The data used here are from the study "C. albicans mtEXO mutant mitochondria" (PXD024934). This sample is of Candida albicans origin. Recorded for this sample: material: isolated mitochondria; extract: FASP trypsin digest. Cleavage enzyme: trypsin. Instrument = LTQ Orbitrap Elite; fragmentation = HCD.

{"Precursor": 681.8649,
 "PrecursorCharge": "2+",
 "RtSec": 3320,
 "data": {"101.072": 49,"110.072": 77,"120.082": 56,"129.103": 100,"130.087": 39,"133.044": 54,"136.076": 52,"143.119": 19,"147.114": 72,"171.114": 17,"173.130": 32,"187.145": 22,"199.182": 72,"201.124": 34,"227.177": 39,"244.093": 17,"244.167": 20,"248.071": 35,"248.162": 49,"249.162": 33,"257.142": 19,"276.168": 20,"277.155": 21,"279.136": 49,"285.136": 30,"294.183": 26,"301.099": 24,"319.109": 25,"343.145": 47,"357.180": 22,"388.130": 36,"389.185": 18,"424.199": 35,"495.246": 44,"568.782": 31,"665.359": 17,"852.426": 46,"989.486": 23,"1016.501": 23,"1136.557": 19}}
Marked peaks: 147.114 -> y1 +K, 248.162 -> y2 +T, 852.426 -> y7, 989.486 -> y8 +H, 495.246 -> y8++, 1136.557 -> y9 +F, 568.782 -> y9++, 227.177 -> b2 +LI, 1016.501 -> b8, 129.103 -> y1-H2O, 130.087 -> y1-NH3, 199.182 -> a2, 173.130 -> VT-CO internal, 201.124 -> VT internal, 257.142 -> FH-CO internal, 285.136 -> FH internal, 110.072 -> immonium H, 120.082 -> immonium F, 136.076 -> immonium Y
Proposed sequence: LIFHYNNNVTK
Posterior probability: 99%
Alternative assignments: none
Elemental formula: C63H95N17O17 | Matched intensity: 59% | Cleavages seen: 6 of 10 | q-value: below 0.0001 | Source protein: Large ribosomal subunit protein mL43 (MRPL51, Q5A3J1) | Species: Candida albicans